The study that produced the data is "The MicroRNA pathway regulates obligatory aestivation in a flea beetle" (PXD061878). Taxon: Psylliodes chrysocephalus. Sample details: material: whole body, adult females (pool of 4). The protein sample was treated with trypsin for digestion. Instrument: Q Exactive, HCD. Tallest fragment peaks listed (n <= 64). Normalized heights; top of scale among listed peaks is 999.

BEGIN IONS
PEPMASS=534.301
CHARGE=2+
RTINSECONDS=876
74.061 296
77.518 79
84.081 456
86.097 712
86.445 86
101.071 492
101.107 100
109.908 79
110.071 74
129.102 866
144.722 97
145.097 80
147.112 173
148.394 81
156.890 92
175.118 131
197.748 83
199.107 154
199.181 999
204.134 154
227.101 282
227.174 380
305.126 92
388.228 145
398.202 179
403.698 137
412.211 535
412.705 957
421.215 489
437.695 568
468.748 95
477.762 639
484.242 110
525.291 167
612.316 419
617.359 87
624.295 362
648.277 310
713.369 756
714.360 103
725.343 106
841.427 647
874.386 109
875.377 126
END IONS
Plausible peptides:
1. LLQTSHAAAR: 0.99
Mods: none
Calculated monoisotopic mass: 1066.5883 Da
Intensity explained: 61%
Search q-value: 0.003
Protein: Uncharacterized protein (PSYICH_LOCUS15105, A0A9P0GMM2)
Location: 61-70
Protein's organism: Psylliodes chrysocephalus
Order not fixed by the main ion series: none
Annotation: 74.061 [imm(T)], 86.097 [imm(L/I)], 101.071 [imm(Q)], 110.071 [imm(H)], 175.118 [y1], 199.181 [a2], 227.174 [b2], 388.228 [y4], 412.211 [y8-H2O++], 412.705 [y8-NH3++], 421.215 [y8++], 468.748 [y9-H2O++], 477.762 [y9++], 525.291 [y5], 612.316 [y6], 713.369 [y7], 841.427 [y8]